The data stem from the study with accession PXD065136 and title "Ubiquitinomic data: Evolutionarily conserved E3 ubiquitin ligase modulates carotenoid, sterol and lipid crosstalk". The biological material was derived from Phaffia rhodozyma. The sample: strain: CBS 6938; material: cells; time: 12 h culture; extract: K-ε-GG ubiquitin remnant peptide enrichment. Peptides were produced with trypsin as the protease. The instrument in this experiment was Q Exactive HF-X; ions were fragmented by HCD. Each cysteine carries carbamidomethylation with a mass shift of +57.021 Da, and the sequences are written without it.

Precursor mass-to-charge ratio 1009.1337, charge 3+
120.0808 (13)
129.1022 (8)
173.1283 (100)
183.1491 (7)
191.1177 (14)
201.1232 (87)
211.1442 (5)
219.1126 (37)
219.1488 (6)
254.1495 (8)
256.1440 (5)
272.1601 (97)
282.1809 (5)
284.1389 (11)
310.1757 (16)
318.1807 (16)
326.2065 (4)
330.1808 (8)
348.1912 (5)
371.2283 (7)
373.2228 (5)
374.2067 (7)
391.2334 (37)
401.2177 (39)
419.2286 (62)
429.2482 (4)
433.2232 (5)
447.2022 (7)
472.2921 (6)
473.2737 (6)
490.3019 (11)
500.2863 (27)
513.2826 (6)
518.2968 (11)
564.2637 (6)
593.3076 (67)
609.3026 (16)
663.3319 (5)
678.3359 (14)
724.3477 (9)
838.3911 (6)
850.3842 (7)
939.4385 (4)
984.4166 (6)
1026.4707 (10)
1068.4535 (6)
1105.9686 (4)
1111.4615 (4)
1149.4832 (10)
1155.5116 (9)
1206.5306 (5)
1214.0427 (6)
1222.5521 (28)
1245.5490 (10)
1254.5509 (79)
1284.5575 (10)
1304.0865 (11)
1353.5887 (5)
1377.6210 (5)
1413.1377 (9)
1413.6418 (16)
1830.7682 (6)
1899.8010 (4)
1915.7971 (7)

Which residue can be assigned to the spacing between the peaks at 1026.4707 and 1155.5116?
Taking the difference yields 129.0409, in agreement with glutamate (E), residue mass 129.0426.

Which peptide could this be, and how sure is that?
#1 TVAFVPISGWHGDNM(ox)IEESTNMPWYK	0.99

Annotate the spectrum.
173.1283: a2, 272.1601: b3, 201.1232: b2, 1254.5509: y21++, 593.3076: y4, 419.2286: b4, 401.2177: b4-H2O, 219.1126: internal-AF, 391.2334: a4, 1222.5521: y21-CH4SO++, 500.2863: b5-H2O, 1413.6418: y24++ iso1, 318.1807: internal-VAF, 310.1757: y2, 191.1177: internal-AF-CO, 678.3359: internal-PISGWH, 120.0808: Imm-F, 490.3019: a5, 518.2968: b5, 1304.0865: y22++, 284.1389: internal-PW, 1149.4832: y19++, 1245.5490: y21-H2O++, 1284.5575: y10, 1026.4707: y8, 1155.5116: y9, 724.3477: y5, 1413.1377: y24++, 254.1495: b3-H2O, 129.1022: y1-H2O, 447.2022: internal-PWY, 183.1491: internal-PI-CO, 1830.7682: y15, 984.4166: y16++, 838.3911: y6, 1068.4535: y17-H2O++, 256.1440: internal-PW-CO, 1377.6210: y23++, 211.1442: internal-PI, 1105.9686: y18++, 939.4385: y7

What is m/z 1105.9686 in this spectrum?
The peak at m/z 1105.9686 belongs to y18++, i.e. the last 18 residues (GWHGDNMIEESTNMPWYK), charge 2+.

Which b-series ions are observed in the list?
b2, b3, b4 and b5.

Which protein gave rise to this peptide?
Translation elongation factor 1a (A0A0F7SHI4), residues 242 to 267 (not unique: other genes encoding it, 2).

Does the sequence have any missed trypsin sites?
None were missed.